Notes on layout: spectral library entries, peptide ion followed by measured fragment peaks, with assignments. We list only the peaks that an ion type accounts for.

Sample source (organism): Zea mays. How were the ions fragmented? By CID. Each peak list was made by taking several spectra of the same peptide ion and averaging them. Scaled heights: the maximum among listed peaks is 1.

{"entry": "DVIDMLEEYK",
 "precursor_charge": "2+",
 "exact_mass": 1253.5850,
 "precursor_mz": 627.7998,
 "mz_values": [215.099,328.182,439.211,443.206,520.747,568.253,681.338,812.376,927.399,1040.483],
 "intensity_values": [0.07,0.05,0.09,0.08,0.06,0.21,0.28,0.42,1.00,0.63],
 "label": ["b2","b3","y3","b4","y8 2+","y4","y5","y6","y7","y8"]}
Est. probability: 0.99

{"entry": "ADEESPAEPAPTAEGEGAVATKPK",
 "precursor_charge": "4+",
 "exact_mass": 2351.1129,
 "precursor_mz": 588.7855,
 "mz_values": [244.160,372.249,438.228,445.147,473.298,479.259,514.174,532.180,544.338,629.226,643.403,669.345,678.352,700.265,762.401,771.461,811.297,829.310,957.524,1157.597],
 "intensity_values": [0.14,0.11,0.14,0.16,0.20,0.09,0.16,0.26,0.33,0.10,0.16,0.14,1.00,0.31,0.32,0.30,0.14,0.30,0.25,0.18],
 "label": ["y2","y3","PAPTA internal","b4","y4","y10 2+","b5-H2O","b5","y5","b6","y6","y14-H2O 2+","y14 2+","b7","y16 2+","y8","b8-H2O","b8","y10","y12"]}
Est. probability: 0.99

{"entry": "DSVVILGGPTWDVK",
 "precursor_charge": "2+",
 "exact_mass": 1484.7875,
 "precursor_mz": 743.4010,
 "mz_values": [284.118,302.129,361.204,373.202,401.196,486.285,496.269,514.280,547.281,609.353,627.360,684.384,741.404,745.372,802.398,859.419,972.502,1085.585,1184.654],
 "intensity_values": [0.20,0.27,0.06,0.05,0.50,0.06,0.06,0.38,0.06,0.06,0.10,0.07,0.04,0.18,0.32,1.00,0.65,0.37,0.10],
 "label": ["b3-H2O","b3","y3","a4","b4","a5","b5-H2O","b5","y4","b6-H2O","b6","b7","b8","y6","y7","y8","y9","y10","y11"]}
Est. probability: 0.99

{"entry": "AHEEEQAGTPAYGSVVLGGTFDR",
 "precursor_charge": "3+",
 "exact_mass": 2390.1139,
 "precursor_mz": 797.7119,
 "mz_values": [516.713,595.275,596.220,652.296,671.274,714.795,715.295,719.860,755.325,764.332,765.382,795.318,813.865,852.334,864.446,870.406,935.367,953.387,963.514,1107.570,1121.473],
 "intensity_values": [0.11,0.28,0.13,1.00,0.13,0.16,0.19,0.49,0.32,0.23,0.89,0.15,0.27,0.11,0.80,0.23,0.22,0.60,0.20,0.27,0.17],
 "label": ["b10-H2O 2+","y5","b5","y6","b13 2+","b14 2+","b14 2+ iso1","y14 2+","b15-H2O 2+","b15 2+","y7","b7","b16 2+","b8","y8","b17 2+","b9-H2O","b9","y9","y11","b11"]}
Est. probability: 0.99

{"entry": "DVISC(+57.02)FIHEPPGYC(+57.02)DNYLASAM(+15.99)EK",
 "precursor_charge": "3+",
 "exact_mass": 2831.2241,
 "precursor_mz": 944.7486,
 "mz_values": [581.256,652.284,659.265,765.369,817.836,866.357,866.861,867.375,873.377,873.704,895.853,928.439,938.728,939.049,952.886,972.443,999.425,1034.416,1034.918,1198.543,1209.505,1253.014,1253.526],
 "intensity_values": [0.45,0.70,0.24,1.00,0.25,0.50,0.65,0.54,0.29,0.71,0.30,0.39,0.49,0.34,0.42,0.25,0.38,0.34,0.54,0.36,0.28,0.27,0.46],
 "label": ["y5","y6","y11 2+","y7","y14 2+","y15 2+","y15 2+ iso1","y15 2+ iso2","y22 3+","y22 3+ iso1","b15 2+","y8","prec-H2O 3+","prec-NH3 3+","b16 2+","b8","y17 2+","b17 2+","b17 2+ iso1","b10","y20 2+","y21 2+","y11-CH4SO"]}
Est. probability: 0.99